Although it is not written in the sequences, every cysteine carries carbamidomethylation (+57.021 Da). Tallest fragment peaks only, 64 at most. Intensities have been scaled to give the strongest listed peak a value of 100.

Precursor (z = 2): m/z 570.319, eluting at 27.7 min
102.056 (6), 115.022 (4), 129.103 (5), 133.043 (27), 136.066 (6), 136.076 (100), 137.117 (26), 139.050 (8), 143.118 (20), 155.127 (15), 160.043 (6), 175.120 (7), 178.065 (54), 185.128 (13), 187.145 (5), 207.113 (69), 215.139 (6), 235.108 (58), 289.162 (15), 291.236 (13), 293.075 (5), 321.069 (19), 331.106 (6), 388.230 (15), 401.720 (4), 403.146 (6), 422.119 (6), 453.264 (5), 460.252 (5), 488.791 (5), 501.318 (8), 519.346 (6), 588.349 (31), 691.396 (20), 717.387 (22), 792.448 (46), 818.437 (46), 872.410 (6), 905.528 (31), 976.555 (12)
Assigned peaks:
* 155.127 = y1 +K(+8.01)
* 291.236 = y2 +K(+8.01)
* 519.346 = y4 +EV
* 691.396 = y6 +GD
* 792.448 = y7 +T
* 905.528 = y8 +L
* 453.264 = y8++
* 976.555 = y9 +A
* 488.791 = y9++
* 235.108 = b2 +YA
* 137.117 = y1-H2O
* 207.113 = a2
* 185.128 = internal-AL
* 187.145 = internal-LT-CO
* 215.139 = internal-LT
* 403.146 = internal-TGDE
* 102.056 = imm. E
* 136.076 = imm. Y
Candidate: YALTGDEVK(+8.01)K(+8.01), 99%
Modified residues: a heavy SILAC label on K9 and a heavy SILAC label on K10 | Formula: C38[13C]12H82N8[15N]4O17 | Theoretical neutral mass: 1138.6205 Da | Intensity explained: 58% | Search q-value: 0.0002 | Order not shown by the fragments: G5-D6, E7-V8

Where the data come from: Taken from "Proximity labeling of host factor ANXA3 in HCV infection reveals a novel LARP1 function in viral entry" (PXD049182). The digestion used trypsin. Fragment spectra were generated by HCD and measured on Q Exactive.